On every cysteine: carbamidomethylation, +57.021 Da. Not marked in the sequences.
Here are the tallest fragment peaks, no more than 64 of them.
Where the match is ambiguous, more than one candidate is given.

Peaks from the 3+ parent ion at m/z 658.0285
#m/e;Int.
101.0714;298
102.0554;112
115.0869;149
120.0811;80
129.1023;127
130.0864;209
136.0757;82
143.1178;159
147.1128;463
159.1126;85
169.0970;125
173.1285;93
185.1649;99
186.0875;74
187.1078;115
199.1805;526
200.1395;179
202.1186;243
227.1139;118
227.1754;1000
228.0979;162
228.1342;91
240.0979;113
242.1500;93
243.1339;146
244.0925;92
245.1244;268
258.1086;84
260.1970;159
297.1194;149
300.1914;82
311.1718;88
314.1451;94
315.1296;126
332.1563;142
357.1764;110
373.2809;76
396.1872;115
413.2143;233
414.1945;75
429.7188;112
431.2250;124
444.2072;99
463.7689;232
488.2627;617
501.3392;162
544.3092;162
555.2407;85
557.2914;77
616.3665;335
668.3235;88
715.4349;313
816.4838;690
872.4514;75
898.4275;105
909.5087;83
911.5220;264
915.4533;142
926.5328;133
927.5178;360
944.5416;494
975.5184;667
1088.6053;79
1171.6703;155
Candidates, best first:
1. SR(cit)SVIEQGGIQTVDQLIK - very strong
Mods: citrullination on R2
Intensity explained: 72%
Bonds covered: 15 of 17
Taxon: Homo sapiens
Observed mass: 1971.064 Da
Stretches of unproven order: S1-R2, E6-Q7
Annotated peaks:
ion	m/z
y(1)	147.11
y(2)	260.20
y(3)	373.28
y(4)	501.34
y(5)	616.37
y(6)	715.43
y(7)	816.48
y(8)	944.54
y(11)	1171.67
b(2)	245.12
b(3)	332.16
b(4)	431.23
b(5)	544.31
b(8)^2	429.72
b(9)	915.45
y(1)-H2O	129.10
y(1)-NH3	130.09
y(8)-H2O	926.53
y(8)-NH3	927.52
y(8)-H2O^2	463.77
b(2)-H2O	227.11
b(2)-NH3	228.10
b(3)-H2O	314.15
b(3)-NH3	315.13
b(4)-H2O	413.21
b(4)-NH3	414.19
b(9)-NH3	898.43
internal SV-CO	159.11
internal SV-H2O	169.10
internal QG	186.09
internal SV	187.11
internal LI-CO	199.18
internal LI	227.18
internal GGI	228.13
internal EQ-H2O	240.10
internal IQ	242.15
internal IE	243.13
internal DQ	244.09
internal EQ	258.11
internal SVI	300.19
internal DQL	357.18
internal QTVD	444.21
imm. Q	101.07
imm. E	102.06

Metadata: Sample origin: Homo sapiens. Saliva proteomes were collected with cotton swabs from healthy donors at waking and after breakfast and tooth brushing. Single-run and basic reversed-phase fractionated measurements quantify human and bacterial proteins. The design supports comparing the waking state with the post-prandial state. The sample: material: saliva; clinical group: healthy; fraction: 7. Proteins were subjected to digestion with trypsin. The spectra were recorded with HCD fragmentation.